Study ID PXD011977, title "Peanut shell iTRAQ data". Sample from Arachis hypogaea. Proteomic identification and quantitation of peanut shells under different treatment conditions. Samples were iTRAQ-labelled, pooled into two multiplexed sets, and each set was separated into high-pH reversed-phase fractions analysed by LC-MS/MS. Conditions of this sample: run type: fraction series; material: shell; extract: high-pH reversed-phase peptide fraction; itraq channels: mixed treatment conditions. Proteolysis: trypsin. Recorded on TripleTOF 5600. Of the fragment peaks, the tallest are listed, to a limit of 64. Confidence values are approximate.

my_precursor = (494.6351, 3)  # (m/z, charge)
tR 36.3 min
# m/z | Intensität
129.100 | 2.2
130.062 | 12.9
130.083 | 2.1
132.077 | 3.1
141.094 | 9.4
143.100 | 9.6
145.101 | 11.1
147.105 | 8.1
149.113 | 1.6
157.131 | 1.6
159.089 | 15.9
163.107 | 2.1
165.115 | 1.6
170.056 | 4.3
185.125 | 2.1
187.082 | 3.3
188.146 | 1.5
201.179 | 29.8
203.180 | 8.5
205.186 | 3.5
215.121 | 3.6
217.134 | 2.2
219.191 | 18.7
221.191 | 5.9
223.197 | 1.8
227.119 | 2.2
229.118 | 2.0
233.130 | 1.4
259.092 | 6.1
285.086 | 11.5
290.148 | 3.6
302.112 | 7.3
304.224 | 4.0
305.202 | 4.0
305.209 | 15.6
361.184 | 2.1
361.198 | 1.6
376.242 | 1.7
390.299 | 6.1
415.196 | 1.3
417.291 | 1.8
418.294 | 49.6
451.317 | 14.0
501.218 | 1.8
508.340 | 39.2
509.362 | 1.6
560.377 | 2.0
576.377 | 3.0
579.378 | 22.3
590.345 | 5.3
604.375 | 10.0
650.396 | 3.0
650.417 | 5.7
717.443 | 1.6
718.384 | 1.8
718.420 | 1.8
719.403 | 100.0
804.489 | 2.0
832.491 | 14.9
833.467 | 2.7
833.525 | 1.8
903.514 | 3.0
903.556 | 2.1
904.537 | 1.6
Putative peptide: [iTRAQ8plex]-LWDLAAGK[iTRAQ8plex]
Conf.: 0.99
PTMs: an iTRAQ 8-plex tag on the N-terminus and an iTRAQ 8-plex tag on K8 | Molecular formula: C55[13C]14H112N16[15N]2O17 | Calculated monoisotopic mass: 1480.8863 Da | Matched intensity: 56% | Bond coverage: 7 of 7 | Protein's organism: Arachis hypogaea | Precursor neutral mass: 1480.883 Da | Order not fixed by the main ion series: none
Labelled peaks:
imm. W	159.089
DL internal	229.118
WD internal	302.112
a1	390.299
WDL internal	415.196
b1	418.294
y1	451.317
y2	508.340
a2	576.377
y3	579.378
b2	604.375
y4	650.417
b3	719.403
a4	804.489
b4	832.491
b5	903.514